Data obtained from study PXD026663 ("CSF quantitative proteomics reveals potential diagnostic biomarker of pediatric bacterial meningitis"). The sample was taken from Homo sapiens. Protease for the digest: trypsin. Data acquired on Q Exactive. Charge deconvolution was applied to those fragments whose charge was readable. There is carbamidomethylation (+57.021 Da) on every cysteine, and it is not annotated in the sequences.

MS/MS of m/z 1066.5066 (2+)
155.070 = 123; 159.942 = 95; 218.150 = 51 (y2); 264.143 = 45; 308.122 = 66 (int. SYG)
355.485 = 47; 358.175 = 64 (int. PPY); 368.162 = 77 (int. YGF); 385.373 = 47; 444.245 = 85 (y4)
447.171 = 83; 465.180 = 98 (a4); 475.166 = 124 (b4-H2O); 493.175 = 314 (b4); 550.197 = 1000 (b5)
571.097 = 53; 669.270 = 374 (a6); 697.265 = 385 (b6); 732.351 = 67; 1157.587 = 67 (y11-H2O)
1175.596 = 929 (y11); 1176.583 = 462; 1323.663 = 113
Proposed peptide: [-17.0265]-QMSYGFLFPPYLSSSPEAK - 0.90
Modified residues: cyclisation to pyroglutamate on the N-terminus
Elemental formula: C101H142N20O29S
Precursor mass error: +0.7 ppm
Matched intensity: 76%
Source protein: Autotaxin (ENPP2, Q13822)
Location: 675-693
Protein's organism: Homo sapiens
Neutral mass: 2130.999 Da